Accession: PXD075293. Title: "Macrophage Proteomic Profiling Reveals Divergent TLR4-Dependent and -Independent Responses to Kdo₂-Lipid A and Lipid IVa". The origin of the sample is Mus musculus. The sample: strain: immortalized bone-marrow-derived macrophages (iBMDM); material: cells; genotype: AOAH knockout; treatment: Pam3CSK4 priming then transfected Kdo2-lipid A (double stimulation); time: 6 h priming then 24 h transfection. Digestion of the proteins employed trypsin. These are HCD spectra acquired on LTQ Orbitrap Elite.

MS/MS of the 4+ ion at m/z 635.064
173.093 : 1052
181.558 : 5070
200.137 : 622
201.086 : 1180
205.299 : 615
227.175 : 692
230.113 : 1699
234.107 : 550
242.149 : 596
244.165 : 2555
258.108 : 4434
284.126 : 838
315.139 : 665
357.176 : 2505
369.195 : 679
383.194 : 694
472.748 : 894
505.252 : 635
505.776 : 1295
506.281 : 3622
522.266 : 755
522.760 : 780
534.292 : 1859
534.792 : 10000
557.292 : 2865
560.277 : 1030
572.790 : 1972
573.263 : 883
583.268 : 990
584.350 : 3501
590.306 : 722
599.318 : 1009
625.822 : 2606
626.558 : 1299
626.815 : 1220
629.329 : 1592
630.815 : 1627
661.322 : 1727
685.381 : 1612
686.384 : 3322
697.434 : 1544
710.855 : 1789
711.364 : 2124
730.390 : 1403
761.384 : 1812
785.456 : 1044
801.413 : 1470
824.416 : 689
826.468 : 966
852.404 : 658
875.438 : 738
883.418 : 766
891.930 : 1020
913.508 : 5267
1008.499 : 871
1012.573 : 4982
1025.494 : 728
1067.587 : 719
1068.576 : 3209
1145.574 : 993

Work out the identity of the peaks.
560.28 is y4, 730.39 is y6, 801.41 is y7, 522.27 is y9^2, 572.79 is y10^2, 629.33 is y11^2, 710.86 is y12^2, 761.38 is y13^2, 891.93 is y15^2, 200.14 is b2, 557.29 is b5, 357.18 is y6-17^2, 1025.49 is y9-18, 883.42 is y15-17^2, 369.20 is b7-18^2, 852.40 is b8-17, 630.82 is precursor-17^4

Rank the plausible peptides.
AKELDPTNM[+15.9949]TYITNQAAVHFEK
Match confidence: firm

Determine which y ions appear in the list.
y4, y6, y7, y9, y10, y11, y12, y13 and y15.

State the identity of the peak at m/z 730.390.
m/z 730.390 is due to y6, that is, the last 6 residues (AVHFEK), charge 1+.

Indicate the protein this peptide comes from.
Stress-induced-phosphoprotein 1 (Stip1, Q60864), residues 251 to 272.

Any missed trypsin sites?
1 left uncut: after K2.